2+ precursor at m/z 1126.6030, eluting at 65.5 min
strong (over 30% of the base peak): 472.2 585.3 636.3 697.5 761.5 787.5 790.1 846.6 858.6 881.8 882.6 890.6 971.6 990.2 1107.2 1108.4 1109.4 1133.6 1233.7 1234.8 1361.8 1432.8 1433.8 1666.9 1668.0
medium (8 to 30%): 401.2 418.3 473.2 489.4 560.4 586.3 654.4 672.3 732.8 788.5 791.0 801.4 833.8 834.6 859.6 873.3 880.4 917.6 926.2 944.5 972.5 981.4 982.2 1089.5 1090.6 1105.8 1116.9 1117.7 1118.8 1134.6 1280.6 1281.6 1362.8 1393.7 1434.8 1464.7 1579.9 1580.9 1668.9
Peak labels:
y(8) 858.6
b(9) 890.6
b(15) 1579.9
b(9)-NH3 873.3
a(4) 418.3
b(5) or y(5) 560.4
b(8)-H2O or y(7) 801.4
p-H2O²⁺ 1117.7
y(8) 13C 859.6
b(15) 13C 1580.9
Likeliest peptide: GM[+15.9949]LKNSTAALYIDGQLVNTVK
Match confidence: 85%
Competing matches: GM[+15.9949]LKNSTAALYDIGQLVNTVK (prob. 5%)
The peaks leave doubt about the order of one residue pair.
Modifications: oxidation on M2 | Theoretical neutral mass: 2251.1882 Da | Error: +1.4 ppm | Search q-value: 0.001 | Order not fixed by the main ion series: G1-A9, L10-D13, G14-Q15, L16-K21

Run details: Sample origin: Equus caballus. The proteins were cleaved with trypsin. Data were collected on Orbitrap Fusion. The fragment scans are low resolution (about ±0.5 m/z).